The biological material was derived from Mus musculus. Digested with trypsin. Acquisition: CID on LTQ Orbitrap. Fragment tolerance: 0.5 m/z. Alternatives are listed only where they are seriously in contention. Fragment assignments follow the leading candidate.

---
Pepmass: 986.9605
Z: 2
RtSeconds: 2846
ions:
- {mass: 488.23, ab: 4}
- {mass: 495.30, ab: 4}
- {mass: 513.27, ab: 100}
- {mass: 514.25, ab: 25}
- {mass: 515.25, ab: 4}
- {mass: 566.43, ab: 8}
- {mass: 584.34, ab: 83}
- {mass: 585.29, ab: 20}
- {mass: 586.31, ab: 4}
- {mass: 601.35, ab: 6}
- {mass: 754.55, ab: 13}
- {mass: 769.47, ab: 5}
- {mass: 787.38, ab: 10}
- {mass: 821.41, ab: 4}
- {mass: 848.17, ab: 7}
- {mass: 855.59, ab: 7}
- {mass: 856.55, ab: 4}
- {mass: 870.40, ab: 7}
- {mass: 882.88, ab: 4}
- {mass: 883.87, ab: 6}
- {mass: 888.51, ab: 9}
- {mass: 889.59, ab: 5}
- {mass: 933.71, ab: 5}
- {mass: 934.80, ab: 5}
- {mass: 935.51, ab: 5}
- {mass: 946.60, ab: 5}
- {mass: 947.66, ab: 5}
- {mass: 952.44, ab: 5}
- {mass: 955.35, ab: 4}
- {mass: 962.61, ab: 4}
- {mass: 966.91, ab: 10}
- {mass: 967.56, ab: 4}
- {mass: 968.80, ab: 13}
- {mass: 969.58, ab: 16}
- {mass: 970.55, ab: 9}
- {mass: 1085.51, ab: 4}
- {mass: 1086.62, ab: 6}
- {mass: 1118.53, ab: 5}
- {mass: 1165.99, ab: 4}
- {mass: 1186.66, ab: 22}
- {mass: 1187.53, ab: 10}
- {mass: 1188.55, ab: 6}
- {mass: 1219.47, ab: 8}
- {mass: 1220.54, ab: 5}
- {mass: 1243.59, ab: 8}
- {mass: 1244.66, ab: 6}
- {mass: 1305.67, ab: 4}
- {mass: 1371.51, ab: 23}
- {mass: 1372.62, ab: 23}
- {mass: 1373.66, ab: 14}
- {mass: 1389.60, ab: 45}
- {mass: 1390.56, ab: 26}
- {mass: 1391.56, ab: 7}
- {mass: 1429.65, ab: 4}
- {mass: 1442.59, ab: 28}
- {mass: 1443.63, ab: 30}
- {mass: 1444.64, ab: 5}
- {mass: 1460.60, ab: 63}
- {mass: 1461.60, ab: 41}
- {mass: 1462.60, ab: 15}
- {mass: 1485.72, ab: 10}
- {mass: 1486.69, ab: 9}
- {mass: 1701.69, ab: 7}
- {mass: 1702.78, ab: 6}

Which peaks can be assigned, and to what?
{"y5": 513.27, "y6 +A": 584.34, "y8 +GI": 754.55, "y9 +T": 855.59, "y10 +D": 970.55, "y11 +D": 1085.51, "y12 +T": 1186.66, "y13 +E[+57.0215]": 1372.62, "y14 +L": 1485.72, "y16^2 +GV": 821.41, "b5": 488.23, "b6 +L": 601.35, "b7 +E[+57.0215]": 787.38, "b8 +T": 888.51, "b10 +DD": 1118.53, "b11 +T": 1219.47, "b13 +GI": 1389.60, "b14 +A": 1460.60, "b17 +PGS": 1701.69, "y5-H2O": 495.30, "y10-H2O": 952.44, "b7-H2O": 769.47, "b8-H2O": 870.40, "b13-H2O": 1371.51, "b14-H2O": 1442.59, "b14-NH3": 1443.63, "y5 iso1": 514.25, "y6 iso1": 585.29, "y9 iso1": 856.55, "b8 iso1": 889.59, "y12 iso1": 1187.53, "b11 iso1": 1220.54, "y13 iso1": 1373.66, "b13 iso1": 1390.56, "b14-NH3 iso1": 1444.64, "b14 iso1": 1461.60, "y14 iso1": 1486.69, "b17 iso1": 1702.78}

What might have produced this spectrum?
DTDGVLE[+57.0215]TDDTGIAPGSPR
Chance of being right: 90%

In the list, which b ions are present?
b5, b6, b7, b8, b10, b11, b13, b14 and b17.

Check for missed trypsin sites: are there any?
No missed sites.

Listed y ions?
y5, y6, y8, y9, y10, y11, y12, y13, y14 and y16.

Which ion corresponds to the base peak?
The ion y5 accounts for m/z 513.27: the last 5 residues (PGSPR), charge 1+.